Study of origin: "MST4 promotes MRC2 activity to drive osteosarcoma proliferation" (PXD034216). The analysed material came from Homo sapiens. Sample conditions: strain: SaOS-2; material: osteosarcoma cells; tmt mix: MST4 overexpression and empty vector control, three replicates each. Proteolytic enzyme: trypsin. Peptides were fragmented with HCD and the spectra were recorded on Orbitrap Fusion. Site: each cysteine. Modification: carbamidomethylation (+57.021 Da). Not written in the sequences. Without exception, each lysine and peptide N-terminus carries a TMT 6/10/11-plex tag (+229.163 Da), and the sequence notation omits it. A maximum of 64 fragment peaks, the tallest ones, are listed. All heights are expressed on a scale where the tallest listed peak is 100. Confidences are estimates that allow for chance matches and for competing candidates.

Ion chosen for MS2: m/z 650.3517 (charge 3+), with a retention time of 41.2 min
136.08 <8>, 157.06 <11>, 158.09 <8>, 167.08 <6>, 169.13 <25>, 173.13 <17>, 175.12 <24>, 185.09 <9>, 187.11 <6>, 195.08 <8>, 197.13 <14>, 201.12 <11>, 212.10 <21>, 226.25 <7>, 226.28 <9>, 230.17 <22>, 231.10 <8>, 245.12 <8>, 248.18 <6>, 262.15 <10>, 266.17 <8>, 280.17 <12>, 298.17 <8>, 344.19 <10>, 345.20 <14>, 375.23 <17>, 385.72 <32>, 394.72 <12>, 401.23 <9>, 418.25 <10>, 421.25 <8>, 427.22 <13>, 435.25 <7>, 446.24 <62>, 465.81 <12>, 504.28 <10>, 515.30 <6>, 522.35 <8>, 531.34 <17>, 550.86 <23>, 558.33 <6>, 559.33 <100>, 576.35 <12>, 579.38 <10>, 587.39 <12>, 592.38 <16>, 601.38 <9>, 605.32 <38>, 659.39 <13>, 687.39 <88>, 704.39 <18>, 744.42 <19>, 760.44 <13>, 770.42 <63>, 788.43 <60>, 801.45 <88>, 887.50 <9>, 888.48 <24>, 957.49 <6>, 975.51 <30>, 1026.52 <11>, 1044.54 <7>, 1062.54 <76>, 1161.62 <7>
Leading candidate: DTLQTVSSSPVTEISR (99%)
PTMs: only the fixed ones | Precursor mass error: +0.9 ppm | Backbone bonds with an ion: 15 of 15 | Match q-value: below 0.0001 | Taxon: Homo sapiens | Observed mass: 1948.033 Da | Order not shown by the fragments: none
Fragment assignments: 559.33 (b3), 801.45 (y7), 687.39 (b4), 1062.54 (y10), 770.42 (b5-H2O), 446.24 (b2), 788.43 (b5), 605.32 (y5), 975.51 (y9), 169.13 (int. PV-CO), 175.12 (y1), 888.48 (y8), 230.17 (whole tag), 704.39 (y6), 531.34 (a3), 173.13 (int. TV-CO), 375.23 (y3), 345.20 (b1), 197.13 (int. PV), 760.44 (a5), 659.39 (a4), 427.22 (int. PVTE), 280.17 (int. PVT-H2O), 201.12 (int. TV), 504.28 (y4), 262.15 (y2), 418.25 (a2), 401.23 (y7(2+)), 887.50 (b6), 185.09 (int. SP), 231.10 (int. TE), 298.17 (int. PVT), 158.09 (y1-NH3), 245.12 (y2-NH3), 1044.54 (b8-NH3), 167.08 (int. SP-H2O), 187.11 (int. VS)